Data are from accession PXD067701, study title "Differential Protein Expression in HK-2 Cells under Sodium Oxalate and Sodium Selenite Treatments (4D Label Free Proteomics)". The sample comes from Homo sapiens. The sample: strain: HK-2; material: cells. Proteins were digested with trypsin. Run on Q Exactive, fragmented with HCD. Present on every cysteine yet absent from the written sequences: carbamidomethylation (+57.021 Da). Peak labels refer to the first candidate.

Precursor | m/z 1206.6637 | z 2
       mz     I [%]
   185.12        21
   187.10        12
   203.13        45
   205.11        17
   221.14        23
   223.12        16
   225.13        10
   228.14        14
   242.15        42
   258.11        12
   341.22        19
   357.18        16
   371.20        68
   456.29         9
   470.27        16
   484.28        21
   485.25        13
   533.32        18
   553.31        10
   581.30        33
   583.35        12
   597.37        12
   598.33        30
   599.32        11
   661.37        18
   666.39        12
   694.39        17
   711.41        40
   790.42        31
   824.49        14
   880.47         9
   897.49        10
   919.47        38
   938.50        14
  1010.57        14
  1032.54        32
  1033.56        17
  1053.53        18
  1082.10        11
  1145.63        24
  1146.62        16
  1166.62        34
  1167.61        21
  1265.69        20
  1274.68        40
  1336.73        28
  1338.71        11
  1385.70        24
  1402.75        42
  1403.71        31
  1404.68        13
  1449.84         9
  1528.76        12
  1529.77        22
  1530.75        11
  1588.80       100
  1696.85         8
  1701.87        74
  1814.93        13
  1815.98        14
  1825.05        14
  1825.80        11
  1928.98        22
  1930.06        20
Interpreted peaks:
- b(2)-NH3, 225.13
- int IN, 228.14
- b(2), 242.15
- int QE, 258.11
- int INI, 341.22
- b(3), 371.20
- b(4), 484.28
- y(4), 533.32
- b(5)-NH3, 581.30
- b(5), 598.33
- y(5), 661.37
- b(6)-NH3, 694.39
- b(6), 711.41
- y(6), 790.42
- b(7), 824.49
- y(7), 919.47
- b(8), 1010.57
- y(8), 1032.54
- y(9), 1145.63
- y(10), 1274.68
- y(11)-NH3, 1385.70
- y(11), 1402.75
- y(12), 1588.80
- y(13), 1701.87
Peptide call: LQEINILWQELLEEQCLLK
Assignment confidence: 99%
PTMs: only the fixed ones | Chemical formula: C109H178N26O33S | Precursor error: +14.8 ppm | Matched intensity: 54% | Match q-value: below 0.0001 | From protein: Utrophin (UTRN, P46939) | Residues: 524-542 | Order taken from the database: L1-Q2, C16-K19